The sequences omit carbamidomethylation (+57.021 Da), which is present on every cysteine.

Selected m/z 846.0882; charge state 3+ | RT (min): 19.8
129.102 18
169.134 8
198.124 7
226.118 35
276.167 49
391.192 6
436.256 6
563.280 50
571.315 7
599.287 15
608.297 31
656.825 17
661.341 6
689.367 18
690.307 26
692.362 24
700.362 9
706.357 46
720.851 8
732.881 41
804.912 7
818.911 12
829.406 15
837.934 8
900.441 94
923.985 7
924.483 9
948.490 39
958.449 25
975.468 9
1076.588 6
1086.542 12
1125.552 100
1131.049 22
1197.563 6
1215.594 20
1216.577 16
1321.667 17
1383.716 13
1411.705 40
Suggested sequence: RVSEVEEEKEPVPQPLPSDDTR
P(correct): 99%
Bond coverage: 12 of 21 | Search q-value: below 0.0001 | Source protein: U4/U6.U5 tri-snRNP-associated protein 1 (SART1, O43290) | Order taken from the database: R1-V5, P13-Q14, P15-L16, P17-D19, T21-R22
Fragment matches:
198.124	internal-PQ-CO
226.118	internal-PQ
276.167	y2
391.192	y3
436.256	internal-PQPL
563.280	y10(2+)
571.315	b5
599.287	b10-H2O(2+)
608.297	b10(2+)
656.825	b11(2+)
661.341	y12(2+)
690.307	y6
700.362	b6
706.357	b12(2+)
818.911	b14(2+)
829.406	b7
900.441	y8
923.985	b16(2+)
924.483	b16(2+) iso1
958.449	b8
1086.542	b9
1125.552	y10
1131.049	b20(2+)
1197.563	b10-H2O
1215.594	b10
1321.667	y12
1383.716	a12
1411.705	b12

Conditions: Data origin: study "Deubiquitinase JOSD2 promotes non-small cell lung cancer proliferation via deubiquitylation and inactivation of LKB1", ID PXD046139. Origin (species): Homo sapiens. Experimental condition: material: cell lysate affinity pull-down. Peptides were produced with trypsin as the protease. Measured on Q Exactive Plus (HCD).